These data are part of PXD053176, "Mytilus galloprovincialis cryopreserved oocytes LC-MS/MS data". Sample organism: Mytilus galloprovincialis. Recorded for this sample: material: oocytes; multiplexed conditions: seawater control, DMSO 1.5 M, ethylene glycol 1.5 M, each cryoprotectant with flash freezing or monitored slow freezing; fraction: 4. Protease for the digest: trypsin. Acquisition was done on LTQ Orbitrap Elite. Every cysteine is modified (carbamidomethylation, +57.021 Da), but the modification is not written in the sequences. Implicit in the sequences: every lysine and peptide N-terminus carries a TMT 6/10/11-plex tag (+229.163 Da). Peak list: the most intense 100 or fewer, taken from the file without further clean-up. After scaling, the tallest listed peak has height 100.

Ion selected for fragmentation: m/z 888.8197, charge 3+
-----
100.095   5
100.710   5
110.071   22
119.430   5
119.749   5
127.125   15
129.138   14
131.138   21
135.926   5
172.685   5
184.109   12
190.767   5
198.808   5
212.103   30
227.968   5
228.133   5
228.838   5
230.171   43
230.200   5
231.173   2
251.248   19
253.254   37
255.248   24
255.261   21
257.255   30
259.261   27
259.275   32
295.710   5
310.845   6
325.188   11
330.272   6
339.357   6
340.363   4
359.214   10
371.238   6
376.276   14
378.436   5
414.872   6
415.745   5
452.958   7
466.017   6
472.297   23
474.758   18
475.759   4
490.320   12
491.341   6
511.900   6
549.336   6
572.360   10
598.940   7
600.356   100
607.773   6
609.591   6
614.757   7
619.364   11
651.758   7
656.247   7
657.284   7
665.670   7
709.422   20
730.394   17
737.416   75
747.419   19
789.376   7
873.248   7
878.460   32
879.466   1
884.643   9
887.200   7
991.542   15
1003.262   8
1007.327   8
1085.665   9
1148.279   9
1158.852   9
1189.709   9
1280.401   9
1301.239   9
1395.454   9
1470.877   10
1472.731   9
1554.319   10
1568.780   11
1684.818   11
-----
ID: ELQHPNIVGLEDVLMQENK
How sure: very high, 99%
PTMs: only the fixed ones
Elemental formula: C111[13C]8H196N28[15N]2O36S
Monoisotopic mass: 2663.4358 Da
Error: +0.5 ppm
Cleavages seen: 11 of 18
Precursor neutral mass: 2663.437 Da
Residues the ladder does not order: P5-N6, I7-V13
Identified fragments: 376.28 y1, 490.32 y2, 619.36 y3, 747.42 y4, 878.46 y5, 991.54 y6, 359.21 b1, 472.30 b2, 600.36 b3, 737.42 b4, 474.76 b6 2+, 730.39 y4-NH3, 572.36 a3, 709.42 a4, 325.19 int. PNI, 110.07 imm H, 230.17 tag ion, 127.13 tag reporter, 129.14 tag reporter, 131.14 tag reporter, 231.17 tag ion 13C, 879.47 y5 13C